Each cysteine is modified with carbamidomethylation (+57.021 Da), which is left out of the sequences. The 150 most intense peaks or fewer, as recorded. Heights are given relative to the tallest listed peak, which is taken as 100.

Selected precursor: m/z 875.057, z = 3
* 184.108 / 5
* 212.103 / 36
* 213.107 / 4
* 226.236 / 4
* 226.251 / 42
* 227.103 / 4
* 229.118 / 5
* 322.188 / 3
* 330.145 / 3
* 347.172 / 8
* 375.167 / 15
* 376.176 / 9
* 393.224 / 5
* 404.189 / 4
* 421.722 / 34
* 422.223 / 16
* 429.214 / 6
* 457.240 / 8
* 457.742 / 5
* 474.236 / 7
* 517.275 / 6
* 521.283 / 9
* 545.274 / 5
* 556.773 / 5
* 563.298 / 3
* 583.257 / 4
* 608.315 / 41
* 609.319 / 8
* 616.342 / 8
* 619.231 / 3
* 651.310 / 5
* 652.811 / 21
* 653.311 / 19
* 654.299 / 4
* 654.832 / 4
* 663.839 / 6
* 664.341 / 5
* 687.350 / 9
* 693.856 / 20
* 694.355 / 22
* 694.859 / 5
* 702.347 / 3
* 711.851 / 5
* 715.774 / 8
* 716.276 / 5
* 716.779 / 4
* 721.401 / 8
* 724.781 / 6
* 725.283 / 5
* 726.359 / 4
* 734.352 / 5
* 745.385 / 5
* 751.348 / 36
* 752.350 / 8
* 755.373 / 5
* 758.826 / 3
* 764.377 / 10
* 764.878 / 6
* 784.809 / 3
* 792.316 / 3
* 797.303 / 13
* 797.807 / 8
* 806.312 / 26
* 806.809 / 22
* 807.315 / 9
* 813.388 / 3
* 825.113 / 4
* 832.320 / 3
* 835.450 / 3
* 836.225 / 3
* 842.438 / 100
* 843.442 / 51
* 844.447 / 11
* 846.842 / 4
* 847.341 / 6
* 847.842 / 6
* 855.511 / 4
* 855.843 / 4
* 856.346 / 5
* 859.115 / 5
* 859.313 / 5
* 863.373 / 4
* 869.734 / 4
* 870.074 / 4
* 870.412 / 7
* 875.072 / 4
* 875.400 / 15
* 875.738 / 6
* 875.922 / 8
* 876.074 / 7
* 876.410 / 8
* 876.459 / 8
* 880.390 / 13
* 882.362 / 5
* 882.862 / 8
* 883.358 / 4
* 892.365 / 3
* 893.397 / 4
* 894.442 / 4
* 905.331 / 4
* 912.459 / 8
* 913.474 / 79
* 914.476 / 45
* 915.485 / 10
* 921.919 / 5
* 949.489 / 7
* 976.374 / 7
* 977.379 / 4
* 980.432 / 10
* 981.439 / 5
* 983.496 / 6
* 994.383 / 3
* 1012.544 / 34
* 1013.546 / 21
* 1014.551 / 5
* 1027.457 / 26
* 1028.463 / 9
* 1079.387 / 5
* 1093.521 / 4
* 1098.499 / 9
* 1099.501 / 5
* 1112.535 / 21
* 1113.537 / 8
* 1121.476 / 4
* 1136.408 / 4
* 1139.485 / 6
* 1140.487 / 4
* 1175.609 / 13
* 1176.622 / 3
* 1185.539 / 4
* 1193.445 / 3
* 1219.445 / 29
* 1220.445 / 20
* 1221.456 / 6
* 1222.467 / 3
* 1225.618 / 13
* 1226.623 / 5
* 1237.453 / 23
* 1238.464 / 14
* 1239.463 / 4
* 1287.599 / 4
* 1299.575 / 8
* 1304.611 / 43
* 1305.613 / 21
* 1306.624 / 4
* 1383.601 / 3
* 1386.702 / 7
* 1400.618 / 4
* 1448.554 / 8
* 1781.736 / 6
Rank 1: DDGLLHT(ph)SCGTPNYVAPEVLNDR
Est. probability: 75%
Could also be: DDGLLHTS(ph)CGTPNYVAPEVLNDR (25%)
These differ only in where the modification sits.
Precursor neutral mass: 2622.149 Da
Interpreted peaks, taking the likeliest candidate:
* 184.11 = internal PN-28
* 212.10 = internal PN
* 213.11 = internal PN isotope
* 227.10 = internal PE
* 229.12 = internal EV
* 375.17 = internal PNY
* 404.19 = y3
* 421.72 = y7^2
* 422.22 = y7^2 isotope
* 457.24 = y8^2
* 457.74 = y8^2 isotope
* 474.24 = internal PNYV
* 517.28 = y4
* 545.27 = internal PNYVA
* 616.34 = y5
* 619.23 = b11^2
* 651.31 = b6
* 693.86 = y12^2
* 694.36 = y12^2 isotope
* 694.86 = y12^2 2nd isotope
* 715.77 = b13-18^2
* 716.28 = b13-18^2 isotope
* 716.78 = b13-18^2 2nd isotope
* 724.78 = b13^2
* 725.28 = b13^2 isotope
* 734.35 = b7-98
* 745.39 = y6
* 764.38 = y14-17^2
* 764.88 = y14-17^2 isotope
* 797.30 = b14-18^2
* 797.81 = b14-18^2 isotope
* 806.31 = b14^2
* 806.81 = b14^2 isotope
* 807.32 = b14^2 2nd isotope
* 832.32 = b7
* 842.44 = y7
* 843.44 = y7 isotope
* 844.45 = y7 2nd isotope
* 846.84 = b15-18^2
* 847.34 = b15-17^2
* 847.84 = b15-17^2 isotope
* 882.36 = b16-18^2
* 882.86 = b16-18^2 isotope
* 883.36 = b16-18^2 2nd isotope
* 913.47 = y8
* 914.48 = y8 isotope
* 915.49 = y8 2nd isotope
* 1012.54 = y9
* 1013.55 = y9 isotope
* 1014.55 = y9 2nd isotope
* 1079.39 = b9
* 1136.41 = b10
* 1139.49 = b11-98
* 1140.49 = b11-98 isotope
* 1175.61 = y10
* 1176.62 = y10 isotope
* 1219.45 = b11-18
* 1220.45 = b11-18 isotope
* 1221.46 = b11-18 2nd isotope
* 1222.47 = b11-18 3rd isotope
* 1237.45 = b11
* 1238.46 = b11 isotope
* 1239.46 = b11 2nd isotope
* 1386.70 = y12
* 1448.55 = b13
* 1781.74 = b16
Likely co-fragmented peptide: AFHEQLSVAEITNSAFEPASMM(ox)AK (3+), giving y5 583.26, y6 654.30, b6 726.36, y7 751.35, b7 813.39, y8 880.39, b8 912.46, b9 983.50, y9 1027.46, y10 1098.50, b10 1112.54, b11 1225.62, y12 1299.58, y13 1400.62

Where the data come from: The biological source of the sample is Arabidopsis thaliana. Sample details: strain: Col-0; genotype: wild type; material: shoot; treatment: abscisic acid (ABA); dose: 50 µM; time: 90 min; extract: phosphopeptide enrichment (HAMMOC). Proteolysis was carried out with trypsin. The mass spectrometer used was Q Exactive, with HCD as the fragmentation method.